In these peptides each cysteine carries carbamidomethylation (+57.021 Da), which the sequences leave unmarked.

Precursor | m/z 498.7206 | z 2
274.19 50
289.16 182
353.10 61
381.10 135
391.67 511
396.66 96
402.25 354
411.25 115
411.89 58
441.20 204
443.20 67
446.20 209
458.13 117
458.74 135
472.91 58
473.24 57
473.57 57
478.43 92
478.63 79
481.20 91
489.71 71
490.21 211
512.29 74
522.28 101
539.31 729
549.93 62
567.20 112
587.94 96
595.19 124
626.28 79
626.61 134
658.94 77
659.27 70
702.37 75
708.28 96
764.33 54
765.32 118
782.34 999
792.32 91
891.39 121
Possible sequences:
- DVY[Phospho]HLNR, probability 99%
Modified residues: phosphorylation on Y3; Chemical formula: C40H62N13O15P; Bond coverage: 5 of 6; Neutral mass: 995.427 Da; Order not fixed by the main ion series: N6-R7
Peak assignments: {"289.16": "y2", "353.10": "internal Y[Phospho]H-CO", "381.10": "internal Y[Phospho]H", "391.67": "y5 2+", "402.25": "y3", "441.20": "y6 2+", "458.13": "b3", "489.71": "precursor-H2O 2+", "490.21": "precursor-NH3 2+", "522.28": "y4-NH3", "539.31": "y4", "567.20": "a4", "595.19": "b4", "708.28": "b5", "782.34": "y5"}

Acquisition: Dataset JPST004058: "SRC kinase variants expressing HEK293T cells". Sample organism: Homo sapiens. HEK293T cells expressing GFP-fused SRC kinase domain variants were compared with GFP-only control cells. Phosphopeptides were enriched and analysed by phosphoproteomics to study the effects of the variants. Recorded for this sample: strain: HEK293T; material: cell lysate; extract: TiO2 phosphopeptide enrichment. The digest was prepared with trypsin.